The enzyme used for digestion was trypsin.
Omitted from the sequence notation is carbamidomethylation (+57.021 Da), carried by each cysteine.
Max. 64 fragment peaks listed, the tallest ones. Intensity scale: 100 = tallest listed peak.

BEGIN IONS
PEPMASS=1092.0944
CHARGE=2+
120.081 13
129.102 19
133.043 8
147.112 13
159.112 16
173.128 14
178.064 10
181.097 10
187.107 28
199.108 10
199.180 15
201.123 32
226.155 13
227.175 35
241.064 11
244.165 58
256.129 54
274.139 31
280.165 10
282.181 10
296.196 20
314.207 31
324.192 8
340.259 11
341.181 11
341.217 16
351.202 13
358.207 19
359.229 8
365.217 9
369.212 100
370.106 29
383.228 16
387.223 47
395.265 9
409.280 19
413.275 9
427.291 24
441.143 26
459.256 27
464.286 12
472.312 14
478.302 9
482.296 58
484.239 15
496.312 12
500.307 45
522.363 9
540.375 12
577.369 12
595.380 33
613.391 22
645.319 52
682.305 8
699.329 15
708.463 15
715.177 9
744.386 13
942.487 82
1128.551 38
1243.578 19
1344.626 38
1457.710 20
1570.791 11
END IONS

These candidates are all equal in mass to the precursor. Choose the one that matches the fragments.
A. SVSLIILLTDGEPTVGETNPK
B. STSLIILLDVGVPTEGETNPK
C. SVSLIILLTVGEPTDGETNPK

A (SVSLIILLTDGEPTVGETNPK).

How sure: confident, 99%
Identified fragments: y1-H2O 129.102 | y1 147.112 | a2 159.112 | SL-CO internal 173.128 | PT-H2O internal 181.097 | b2 187.107 | PT internal 199.108 | LI-CO internal 199.180 | SL internal 201.123 | y2-H2O 226.155 | LI internal 227.175 | y2 244.165 | b3-H2O 256.129 | b3 274.139 | SLI-H2O internal 296.196 | SLI internal 314.207 | LII internal 340.259 | y3-NH3 341.181 | y3 358.207 | a4 359.229 | b4-H2O 369.212 | b4 387.223 | VSLI internal 413.275 | SLII internal 427.291 | y4 459.256 | a5 472.312 | b5-H2O 482.296 | PTVGE internal 484.239 | b5 500.307 | b6-H2O 595.380 | b6 613.391 | y6 645.319 | b7-H2O 708.463 | y7 744.386 | y9 942.487 | y11 1128.551 | y12 1243.578 | y13 1344.626 | y14 1457.710 | y15 1570.791